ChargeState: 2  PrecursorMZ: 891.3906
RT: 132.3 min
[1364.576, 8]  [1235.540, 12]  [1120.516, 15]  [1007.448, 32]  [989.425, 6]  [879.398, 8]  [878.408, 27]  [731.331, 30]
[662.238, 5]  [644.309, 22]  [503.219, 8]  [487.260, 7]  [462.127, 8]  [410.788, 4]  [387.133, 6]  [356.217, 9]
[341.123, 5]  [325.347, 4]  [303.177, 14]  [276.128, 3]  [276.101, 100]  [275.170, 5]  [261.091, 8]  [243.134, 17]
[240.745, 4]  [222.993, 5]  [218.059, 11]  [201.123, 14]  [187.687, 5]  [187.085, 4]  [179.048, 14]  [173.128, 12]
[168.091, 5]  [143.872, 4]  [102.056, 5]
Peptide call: SLGC[Carbamidomethyl]EDIEFSPEDAGR, 0.99
Modified residues: carbamidomethylation on C4; Elemental formula: C73H112N20O30S; Calculated monoisotopic mass: 1780.7574 Da; Backbone bonds with an ion: 9 of 15; Neutral mass: 1780.767 Da; Stretches of unproven order: S1-L2, G3-D6, A14-R16
Annotated peaks:
| m/z | ion |
|---|---|
| 102.056 | Imm-E |
| 173.128 | a2 |
| 201.123 | b2 |
| 218.059 | int GC[Carbamidomethyl] |
| 243.134 | int IE |
| 303.177 | y3 |
| 462.127 | int GC[Carbamidomethyl]ED |
| 644.309 | y6 |
| 662.238 | b6 |
| 731.331 | y7 |
| 878.408 | y8 |
| 989.425 | y9-H2O |
| 1007.448 | y9 |
| 1120.516 | y10 |
| 1235.540 | b11 |
| 1364.576 | b12 |

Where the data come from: Species: Physcomitrium patens. The study asks how loss of the plastid/mitochondrial glutathione reductase GR1 affects the moss proteome and redox balance. Wild-type background (redox sensor line) and gr1 knockout protonema were metabolically labelled with 15N and mixed, under low light or after 1 h of high light, with one label swap per light condition. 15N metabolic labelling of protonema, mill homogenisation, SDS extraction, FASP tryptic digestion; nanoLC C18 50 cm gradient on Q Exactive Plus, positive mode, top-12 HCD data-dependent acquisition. Conditions of this sample: material: protonema; treatment: high light; time: 1 h; mixed genotypes: wild type background (plastid roGFP2 sensor line) and gr1 knockout. Digestion of the proteins employed trypsin. Peptide fragmentation: HCD.